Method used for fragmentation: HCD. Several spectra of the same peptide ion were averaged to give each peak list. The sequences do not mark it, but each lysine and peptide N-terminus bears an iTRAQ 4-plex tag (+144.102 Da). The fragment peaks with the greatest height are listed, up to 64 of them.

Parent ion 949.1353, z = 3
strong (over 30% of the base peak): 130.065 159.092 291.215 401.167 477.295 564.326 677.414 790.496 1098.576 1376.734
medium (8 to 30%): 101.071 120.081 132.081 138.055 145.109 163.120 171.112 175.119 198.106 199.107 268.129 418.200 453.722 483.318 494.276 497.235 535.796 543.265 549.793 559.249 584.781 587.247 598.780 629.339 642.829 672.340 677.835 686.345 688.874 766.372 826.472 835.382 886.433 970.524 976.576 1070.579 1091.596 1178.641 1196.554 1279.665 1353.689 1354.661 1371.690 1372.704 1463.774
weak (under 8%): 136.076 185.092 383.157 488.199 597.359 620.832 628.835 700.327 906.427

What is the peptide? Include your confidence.
RLS[Phospho]NASASGQWSPTSDWILSWK (confidence 85%); alternatively RLSNAS[Phospho]ASGQWSPTSDWILSWK (confidence 5%)
Too few site-determining ions to place the modification firmly.

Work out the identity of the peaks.
564.326 → y3
159.092 → W immonium
677.414 → y4
291.215 → y1
477.295 → y2
1376.734 → y10
1098.576 → b10-H3PO4
790.496 → y5
401.167 → PTSD internal
549.793 → b10-H3PO4 2+
976.576 → y6
598.780 → b10 2+
1196.554 → b10
145.109 → cleaved tag
483.318 → b3-H3PO4
686.345 → b12-H3PO4 2+
199.107 → PT internal
1178.641 → y8
171.112 → PT-CO internal
1091.596 → y7
497.235 → b8-H2O 2+
101.071 → Q immonium
642.829 → b11-H3PO4 2+
886.433 → b16-H3PO4 2+
587.247 → PTSDW internal
418.200 → b6-H2O 2+
1463.774 → y11
688.874 → y10 2+
766.372 → b5
970.524 → b9-H3PO4
1372.704 → b12-H3PO4 isotope
1371.690 → b12-H3PO4
1279.665 → y9
826.472 → b7-H3PO4
453.722 → b7-H2O 2+
906.427 → b7-H2O
597.359 → b4-H3PO4
185.092 → SP internal
700.327 → PTSDWI internal

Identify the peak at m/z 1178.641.
Peak m/z 1178.641 -> y8: the last 8 residues (SDWILSWK), charge 1+.

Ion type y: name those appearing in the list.
y1, y2, y3, y4, y5, y6, y7, y8, y9, y10 and y11.

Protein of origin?
Protein HID1 (Hid1, Q8R1F6), residues 668 to 689.